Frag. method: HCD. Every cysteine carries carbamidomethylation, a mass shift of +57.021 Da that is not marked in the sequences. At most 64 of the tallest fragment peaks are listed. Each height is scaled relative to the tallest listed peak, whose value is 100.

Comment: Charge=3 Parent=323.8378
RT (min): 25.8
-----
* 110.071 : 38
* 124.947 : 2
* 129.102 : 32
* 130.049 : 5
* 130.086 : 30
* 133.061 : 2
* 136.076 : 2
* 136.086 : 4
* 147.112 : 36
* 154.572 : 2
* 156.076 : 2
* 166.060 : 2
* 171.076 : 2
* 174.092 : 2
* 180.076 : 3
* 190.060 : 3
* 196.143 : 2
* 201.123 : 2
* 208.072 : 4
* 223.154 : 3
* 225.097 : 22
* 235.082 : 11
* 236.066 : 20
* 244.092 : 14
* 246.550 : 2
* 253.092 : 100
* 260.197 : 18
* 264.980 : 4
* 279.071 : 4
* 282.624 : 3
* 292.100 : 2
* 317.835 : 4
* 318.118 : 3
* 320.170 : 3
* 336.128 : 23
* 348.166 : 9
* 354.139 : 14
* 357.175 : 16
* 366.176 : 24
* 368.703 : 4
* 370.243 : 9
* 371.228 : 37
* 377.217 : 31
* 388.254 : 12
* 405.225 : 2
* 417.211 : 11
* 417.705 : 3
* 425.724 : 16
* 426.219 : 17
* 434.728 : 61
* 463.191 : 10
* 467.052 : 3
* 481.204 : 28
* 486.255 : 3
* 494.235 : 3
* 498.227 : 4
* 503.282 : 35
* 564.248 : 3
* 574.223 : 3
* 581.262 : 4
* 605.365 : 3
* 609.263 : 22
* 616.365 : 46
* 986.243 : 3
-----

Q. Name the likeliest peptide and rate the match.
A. TDHIDQLK
Confidence: 0.99

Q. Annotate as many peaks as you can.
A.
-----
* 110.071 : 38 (immonium H)
* 124.947 : 2 (?)
* 129.102 : 32 (y1-H2O)
* 130.049 : 5 (?)
* 130.086 : 30 (y1-NH3)
* 133.061 : 2 (?)
* 136.076 : 2 (?)
* 136.086 : 4 (?)
* 147.112 : 36 (y1)
* 154.572 : 2 (?)
* 156.076 : 2 (?)
* 166.060 : 2 (?)
* 171.076 : 2 (?)
* 174.092 : 2 (?)
* 180.076 : 3 (?)
* 190.060 : 3 (?)
* 196.143 : 2 (?)
* 201.123 : 2 (?)
* 208.072 : 4 (?)
* 223.154 : 3 (?)
* 225.097 : 22 (int. DH-CO)
* 235.082 : 11 (?)
* 236.066 : 20 (?)
* 244.092 : 14 (int. DQ)
* 246.550 : 2 (?)
* 253.092 : 100 (int. DH)
* 260.197 : 18 (y2)
* 264.980 : 4 (?)
* 279.071 : 4 (?)
* 282.624 : 3 (b5-H2O++)
* 292.100 : 2 (?)
* 317.835 : 4 (precursor-H2O+++)
* 318.118 : 3 (?)
* 320.170 : 3 (?)
* 336.128 : 23 (b3-H2O)
* 348.166 : 9 (?)
* 354.139 : 14 (b3)
* 357.175 : 16 (int. IDQ)
* 366.176 : 24 (int. DHI)
* 368.703 : 4 (y6-NH3++)
* 370.243 : 9 (y3-H2O)
* 371.228 : 37 (y3-NH3)
* 377.217 : 31 (y6++)
* 388.254 : 12 (y3)
* 405.225 : 2 (?)
* 417.211 : 11 (?)
* 417.705 : 3 (?)
* 425.724 : 16 (y7-H2O++)
* 426.219 : 17 (y7-NH3++)
* 434.728 : 61 (y7++)
* 463.191 : 10 (?)
* 467.052 : 3 (?)
* 481.204 : 28 (int. DHID)
* 486.255 : 3 (y4-NH3)
* 494.235 : 3 (int. HIDQ)
* 498.227 : 4 (?)
* 503.282 : 35 (y4)
* 564.248 : 3 (?)
* 574.223 : 3 (?)
* 581.262 : 4 (?)
* 605.365 : 3 (?)
* 609.263 : 22 (?)
* 616.365 : 46 (y5)
* 986.243 : 3 (?)
-----

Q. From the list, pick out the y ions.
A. y1, y2, y3, y4, y5, y6 and y7.

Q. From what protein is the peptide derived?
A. Mitogen-activated protein kinase 14 (MAPK14, Q16539), residues 226 to 233.

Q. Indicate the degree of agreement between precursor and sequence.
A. Against the calculated m/z of 323.8382, the error is -1.2 ppm.

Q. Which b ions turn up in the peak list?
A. b3.